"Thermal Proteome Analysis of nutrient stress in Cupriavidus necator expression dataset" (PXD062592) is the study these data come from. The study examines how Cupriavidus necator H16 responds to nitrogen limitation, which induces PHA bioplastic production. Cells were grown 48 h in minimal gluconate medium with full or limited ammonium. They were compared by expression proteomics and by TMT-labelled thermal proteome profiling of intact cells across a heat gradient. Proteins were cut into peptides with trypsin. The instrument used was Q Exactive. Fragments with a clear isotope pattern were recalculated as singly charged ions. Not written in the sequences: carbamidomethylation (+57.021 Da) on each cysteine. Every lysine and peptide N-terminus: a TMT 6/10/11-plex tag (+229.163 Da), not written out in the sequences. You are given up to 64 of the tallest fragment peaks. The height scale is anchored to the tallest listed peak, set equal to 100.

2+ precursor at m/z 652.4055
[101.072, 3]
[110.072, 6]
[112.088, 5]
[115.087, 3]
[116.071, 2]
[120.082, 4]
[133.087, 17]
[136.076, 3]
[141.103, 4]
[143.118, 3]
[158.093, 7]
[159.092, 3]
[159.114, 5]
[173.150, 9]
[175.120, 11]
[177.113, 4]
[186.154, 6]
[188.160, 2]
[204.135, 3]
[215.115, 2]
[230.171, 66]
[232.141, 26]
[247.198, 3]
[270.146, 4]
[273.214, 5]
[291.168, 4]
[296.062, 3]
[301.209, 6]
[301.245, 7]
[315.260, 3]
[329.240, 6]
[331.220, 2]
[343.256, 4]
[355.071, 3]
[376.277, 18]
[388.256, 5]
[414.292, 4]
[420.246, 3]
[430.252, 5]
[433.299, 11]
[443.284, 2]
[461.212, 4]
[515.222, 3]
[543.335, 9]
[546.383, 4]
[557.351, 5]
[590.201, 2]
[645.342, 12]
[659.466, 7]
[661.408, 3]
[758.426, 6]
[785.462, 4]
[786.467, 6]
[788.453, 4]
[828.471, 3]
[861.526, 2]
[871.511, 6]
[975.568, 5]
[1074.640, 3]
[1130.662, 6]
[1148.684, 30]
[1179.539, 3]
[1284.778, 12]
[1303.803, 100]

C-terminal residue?
Lysine, symbol K.

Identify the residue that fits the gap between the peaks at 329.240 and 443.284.
It works out to 114.044, which fits asparagine (N) (residue mass 114.043).

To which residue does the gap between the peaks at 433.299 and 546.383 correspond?
The spacing of 113.084 matches leucine or isoleucine (L/I), whose residue mass is 113.084.

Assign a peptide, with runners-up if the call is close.
VNSDLIGK 0.99

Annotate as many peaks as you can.
230.171 = intact tag, 301.245 = a1, 329.240 = b1, 376.277 = y1, 433.299 = y2, 443.284 = b2, 546.383 = y3, 645.342 = b4, 659.466 = y4, 758.426 = b5, 861.526 = y6, 871.511 = b6, 975.568 = y7, 1303.803 = precursor